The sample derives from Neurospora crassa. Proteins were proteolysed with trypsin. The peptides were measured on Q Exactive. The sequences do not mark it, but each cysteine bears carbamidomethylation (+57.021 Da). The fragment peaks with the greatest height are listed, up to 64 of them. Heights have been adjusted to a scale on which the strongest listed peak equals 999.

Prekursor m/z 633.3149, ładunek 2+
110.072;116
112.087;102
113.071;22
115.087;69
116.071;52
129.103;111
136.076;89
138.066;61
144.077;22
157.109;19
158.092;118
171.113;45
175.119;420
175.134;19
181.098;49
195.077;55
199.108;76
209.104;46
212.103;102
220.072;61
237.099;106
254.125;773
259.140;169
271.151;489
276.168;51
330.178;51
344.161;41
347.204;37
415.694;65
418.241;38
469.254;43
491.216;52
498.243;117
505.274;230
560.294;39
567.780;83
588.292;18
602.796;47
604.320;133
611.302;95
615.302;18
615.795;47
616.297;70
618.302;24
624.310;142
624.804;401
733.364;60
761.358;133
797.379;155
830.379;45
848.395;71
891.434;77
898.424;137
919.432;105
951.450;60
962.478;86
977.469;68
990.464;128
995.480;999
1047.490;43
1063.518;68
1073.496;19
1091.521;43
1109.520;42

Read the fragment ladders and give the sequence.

The precursor at m/z 633.3149 with charge 2+ has a neutral mass of 1264.615 Da.

y fragments, read from the C-terminus, starting with one water and one proton (19.018):
y1 175.119: +156.101 = R
y2 276.168: +101.049 = T
y3 347.204: +71.036 = A
y4 418.241: +71.037 = A
y5 505.274: +87.033 = S
y7 797.379: +292.105 = perhaps E + Y (order unknown)
y8 898.424: +101.045 = T
y9 995.480: +97.056 = P
Between the last y ion and the whole peptide (MH+): 270.14 = perhaps N + R (order unknown)

b series | from N-terminus | start H+ (1.007):
b2 271.151: +270.144 = perhaps N + R (order unknown)
b4 469.254: +198.103 = perhaps P + T (order unknown)
b6 761.358: +292.104 = perhaps E + Y (order unknown)
b7 848.395: +87.037 = S
b8 919.432: +71.037 = A
b9 990.464: +71.032 = A
b10 1091.521: +101.057 = T
The whole peptide (MH+ - H2O) lies 156.09 above the last b ion, matching R

Combined: <gap 270.144>PT<gap 292.104>SAATR. These steps give only the mass of each gap.

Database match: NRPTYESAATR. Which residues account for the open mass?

NR accounts for the 270.144 gap (calc. 270.144).
YE accounts for the 292.104 gap (calc. 292.106).
The peptide's calculated mass is 1264.616 Da.

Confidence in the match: near certain
Peaks accounted for: {"Imm-R-NH3": 112.087, "Imm-Y": 136.076, "y1-H2O": 157.109, "y1-NH3": 158.092, "internal PT-CO": 171.113, "y1": 175.119, "internal PT-H2O": 181.098, "internal PT": 199.108, "b2-NH3": 254.125, "y2-NH3": 259.140, "b2": 271.151, "y2": 276.168, "y3-NH3": 330.178, "y3": 347.204, "b7-H2O++": 415.694, "y4": 418.241, "b4": 469.254, "internal PTYE": 491.216, "y9++": 498.243, "y5": 505.274, "y10-NH3++": 567.780, "p-H2O++": 624.310, "p-NH3++": 624.804, "a6": 733.364, "b6": 761.358, "y7": 797.379, "b7-H2O": 830.379, "b7": 848.395, "a8": 891.434, "y8": 898.424, "b8": 919.432, "y9-H2O": 977.469, "b9": 990.464, "y9": 995.480, "a10": 1063.518, "b10-H2O": 1073.496, "b10": 1091.521}